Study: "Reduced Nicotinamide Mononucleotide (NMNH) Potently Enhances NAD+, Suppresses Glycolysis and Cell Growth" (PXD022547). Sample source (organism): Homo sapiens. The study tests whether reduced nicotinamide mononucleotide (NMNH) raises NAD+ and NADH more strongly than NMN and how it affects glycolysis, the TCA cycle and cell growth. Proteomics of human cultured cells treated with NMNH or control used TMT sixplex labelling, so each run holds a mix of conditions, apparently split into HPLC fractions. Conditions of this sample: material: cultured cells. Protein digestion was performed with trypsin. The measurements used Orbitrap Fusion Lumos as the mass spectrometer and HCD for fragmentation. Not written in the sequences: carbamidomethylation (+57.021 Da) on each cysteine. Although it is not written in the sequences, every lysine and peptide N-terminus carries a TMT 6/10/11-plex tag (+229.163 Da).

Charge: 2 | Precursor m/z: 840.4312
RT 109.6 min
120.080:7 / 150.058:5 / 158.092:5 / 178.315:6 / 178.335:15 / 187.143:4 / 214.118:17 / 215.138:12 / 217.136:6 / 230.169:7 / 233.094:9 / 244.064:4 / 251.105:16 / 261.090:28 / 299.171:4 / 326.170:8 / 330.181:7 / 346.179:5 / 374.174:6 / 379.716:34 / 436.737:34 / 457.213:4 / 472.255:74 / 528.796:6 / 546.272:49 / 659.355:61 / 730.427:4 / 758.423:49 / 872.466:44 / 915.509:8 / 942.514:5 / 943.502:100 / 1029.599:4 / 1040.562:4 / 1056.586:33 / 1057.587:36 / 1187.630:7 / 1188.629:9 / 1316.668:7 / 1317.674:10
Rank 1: SNDIVNAIMELTM - 99%
Elemental formula: C68[13C]4H123N16[15N]O24S2 | Monoisotopic mass: 1678.8473 Da | Precursor error: +0.3 ppm | Bonds covered: 10 of 12 | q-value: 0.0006 | Precursor neutral mass: 1678.848 Da | Peptide ends: one end was not made by the enzyme | Order taken from the database: S1-D3
Peak annotations: 150.058 = y1 | 187.143 = int. LT-CO | 214.118 = int. VN | 215.138 = int. LT | 230.169 = whole tag | 233.094 = y2-H2O | 251.105 = y2 | 261.090 = int. ME | 299.171 = int. NAI | 346.179 = y3-H2O | 374.174 = int. IME | 546.272 = b3 | 659.355 = b4 | 730.427 = a5 | 758.423 = b5 | 872.466 = b6 | 915.509 = a7 | 943.502 = b7 | 1056.586 = b8 | 1057.587 = b8 isotope | 1187.630 = b9 | 1188.629 = b9 isotope | 1316.668 = b10 | 1317.674 = b10 isotope